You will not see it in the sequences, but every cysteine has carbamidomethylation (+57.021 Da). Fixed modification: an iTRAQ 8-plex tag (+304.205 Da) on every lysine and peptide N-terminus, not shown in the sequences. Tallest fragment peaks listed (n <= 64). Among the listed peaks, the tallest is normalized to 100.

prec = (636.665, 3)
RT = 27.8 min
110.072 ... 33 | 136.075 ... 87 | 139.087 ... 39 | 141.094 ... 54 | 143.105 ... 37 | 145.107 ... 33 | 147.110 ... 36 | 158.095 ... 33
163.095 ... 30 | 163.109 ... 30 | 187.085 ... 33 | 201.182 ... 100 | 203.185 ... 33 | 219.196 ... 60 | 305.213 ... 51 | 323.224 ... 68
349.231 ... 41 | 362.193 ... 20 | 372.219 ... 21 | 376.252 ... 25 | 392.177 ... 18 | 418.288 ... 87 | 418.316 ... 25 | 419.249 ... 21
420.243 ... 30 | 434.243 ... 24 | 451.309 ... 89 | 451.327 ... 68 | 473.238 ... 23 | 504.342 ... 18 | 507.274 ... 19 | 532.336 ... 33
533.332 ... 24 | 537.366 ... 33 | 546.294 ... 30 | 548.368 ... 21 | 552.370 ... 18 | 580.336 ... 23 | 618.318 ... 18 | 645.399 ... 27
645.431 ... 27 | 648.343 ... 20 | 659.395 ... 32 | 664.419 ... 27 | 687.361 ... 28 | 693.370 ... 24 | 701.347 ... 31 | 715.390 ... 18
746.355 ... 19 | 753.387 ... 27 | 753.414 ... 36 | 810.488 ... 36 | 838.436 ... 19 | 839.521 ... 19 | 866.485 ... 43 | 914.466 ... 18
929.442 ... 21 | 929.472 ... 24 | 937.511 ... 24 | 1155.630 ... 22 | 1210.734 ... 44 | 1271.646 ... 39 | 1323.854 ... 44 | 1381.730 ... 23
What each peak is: 929.47: y8, 1155.63: y10, 753.41: b4, 866.49: b5, 158.10: y1-NH3, 136.08: imm(Y), 305.21: whole tag
Possible sequences:
- IYGDIIPAPMSDRR - possible, 60%
Precursor neutral mass: 1906.973 Da

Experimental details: The analysed material came from Arachis hypogaea. Conditions of this sample: run type: fraction series; material: shell; extract: high-pH reversed-phase peptide fraction; itraq channels: mixed treatment conditions. Enzyme: trypsin. The experiment used TripleTOF 5600 as its mass spectrometer.